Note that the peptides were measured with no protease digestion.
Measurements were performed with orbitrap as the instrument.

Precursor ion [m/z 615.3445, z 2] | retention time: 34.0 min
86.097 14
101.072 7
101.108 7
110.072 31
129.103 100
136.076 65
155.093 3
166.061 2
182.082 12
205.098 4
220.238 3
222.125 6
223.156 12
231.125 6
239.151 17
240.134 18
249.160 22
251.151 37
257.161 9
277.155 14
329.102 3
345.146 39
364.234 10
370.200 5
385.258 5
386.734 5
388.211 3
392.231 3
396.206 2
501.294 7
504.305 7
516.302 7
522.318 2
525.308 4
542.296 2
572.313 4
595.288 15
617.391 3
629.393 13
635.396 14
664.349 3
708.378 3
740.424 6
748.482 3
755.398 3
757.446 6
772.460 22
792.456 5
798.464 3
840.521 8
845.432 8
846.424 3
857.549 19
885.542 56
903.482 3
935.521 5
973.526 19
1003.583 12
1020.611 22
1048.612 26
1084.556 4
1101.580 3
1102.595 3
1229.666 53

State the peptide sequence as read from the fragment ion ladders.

With m/z 615.3445 and charge 2+, the precursor has a neutral mass of 1228.674 Da.

y ladder, starting at 19.018 for water plus a proton, read from the C-terminus:
y1 182.082: +163.064 = Y
y2 345.146: +163.064 = Y
y4 595.288: +250.142 = a gap that fits H + L/I (order open)
y5 708.378: +113.090 = L/I
y6 845.432: +137.054 = H
y7 973.526: +128.094 = K
y8 1101.580: +128.054 = Q
Remainder from the last y ion to MH+: 128.10 = K

For the b series, read from the N-terminus and start from a proton (1.007):
b2 257.161: +256.154 = a gap that fits K + Q (order open)
b3 385.258: +128.097 = K
b4 522.318: +137.060 = H
b5 635.396: +113.078 = L/I
b6 772.460: +137.064 = H
b7 885.542: +113.082 = L/I
b8 1048.612: +163.070 = Y
Subtract the last b ion from the whole peptide (MH+, less water): 163.06 = Y

The matched peptide reads KQKHLHLYY and has a calculated mass of 1228.672 Da. These steps cannot tell L from I.

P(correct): 0.99
Ion assignments:
immonium Y: 136.076
b7: 885.542
y2: 345.146
internal-HL: 251.151
immonium H: 110.072
b8: 1048.612
b6: 772.460
a8: 1020.611
internal-LY-CO: 249.160
a7: 857.549
y7: 973.526
b2-NH3: 240.134
b2-H2O: 239.151
y4: 595.288
immonium L/I: 86.097
b5: 635.396
internal-LY: 277.155
internal-HL-CO: 223.156
y1: 182.082
internal-LHL: 364.234
b2: 257.161
y6: 845.432
b4-H2O: 504.305
b8-NH3++: 516.302
a1: 101.108
internal-HLHL: 501.294
immonium Q: 101.072
b6++: 386.734
b3: 385.258
y8-NH3: 1084.556
b5-H2O: 617.391
internal-HLH: 388.211
y5: 708.378
y8: 1101.580
b4: 522.318